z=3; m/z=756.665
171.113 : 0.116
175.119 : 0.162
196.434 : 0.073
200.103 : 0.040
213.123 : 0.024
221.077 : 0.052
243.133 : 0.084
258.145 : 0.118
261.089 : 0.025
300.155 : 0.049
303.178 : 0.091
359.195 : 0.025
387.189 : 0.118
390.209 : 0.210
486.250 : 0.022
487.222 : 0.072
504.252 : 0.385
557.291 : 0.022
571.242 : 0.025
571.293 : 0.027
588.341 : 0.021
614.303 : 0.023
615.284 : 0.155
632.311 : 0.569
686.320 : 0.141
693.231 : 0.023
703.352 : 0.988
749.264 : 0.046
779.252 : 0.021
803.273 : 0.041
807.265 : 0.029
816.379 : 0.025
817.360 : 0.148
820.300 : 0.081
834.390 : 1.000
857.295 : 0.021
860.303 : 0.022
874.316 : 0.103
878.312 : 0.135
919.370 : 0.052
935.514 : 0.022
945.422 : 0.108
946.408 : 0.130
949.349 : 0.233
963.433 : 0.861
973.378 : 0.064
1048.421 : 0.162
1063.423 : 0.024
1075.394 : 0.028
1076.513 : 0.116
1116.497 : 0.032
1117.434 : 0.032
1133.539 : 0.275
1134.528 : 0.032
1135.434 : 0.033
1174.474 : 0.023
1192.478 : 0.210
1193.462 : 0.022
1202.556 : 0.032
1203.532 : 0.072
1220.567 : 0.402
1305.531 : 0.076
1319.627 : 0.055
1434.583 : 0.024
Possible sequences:
* AANC[Glutathione]GGVAVSGLEMAQNSQR (85%)
Modified residues: glutathionylation on C4; Share of listed intensity explained: 89%; Bonds covered: 14 of 19; Observed mass: 2266.973 Da
Fragment matches:
y7 834.390
y6 703.352
y8 963.433
y5 632.311
y11 1220.567
y4 504.252
y10 1133.539
b8 949.349
y3 390.209
b11 1192.478
b9 1048.421
y1 175.119
y5-NH3 615.284
y7-NH3 817.360
y6-NH3 686.320
b7 878.312
y8-NH3 946.408
int. SGLE 387.189
int. AVS 258.145
y9 1076.513
int. VA 171.113
y8-H2O 945.422
y2 303.178
int. LE 243.133
y4-NH3 487.222
y11-NH3 1203.532
y12 1319.627
int. GLE 300.155
int. AQ 200.103
b10 1135.434
y10-NH3 1116.497
y11-H2O 1202.556
b10-H2O 1117.434
y7-H2O 816.379
int. EM 261.089
b13 1434.583
y5-H2O 614.303
b11-H2O 1174.474
b7-H2O 860.303
y4-H2O 486.250
b6 779.252

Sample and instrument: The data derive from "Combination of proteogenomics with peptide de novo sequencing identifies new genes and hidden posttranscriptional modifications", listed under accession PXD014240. Source organism: Sordaria macrospora. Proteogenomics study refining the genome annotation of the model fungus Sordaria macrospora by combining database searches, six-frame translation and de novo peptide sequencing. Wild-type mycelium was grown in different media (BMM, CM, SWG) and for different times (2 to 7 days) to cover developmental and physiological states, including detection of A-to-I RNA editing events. Recorded for this sample: strain: R19027 (wild type); genotype: wild type; genome: PRJNA391581; material: mycelium; time: 7 days; medium: BMM liquid medium; method: trypsin digestion, pH 8. The digestion used trypsin.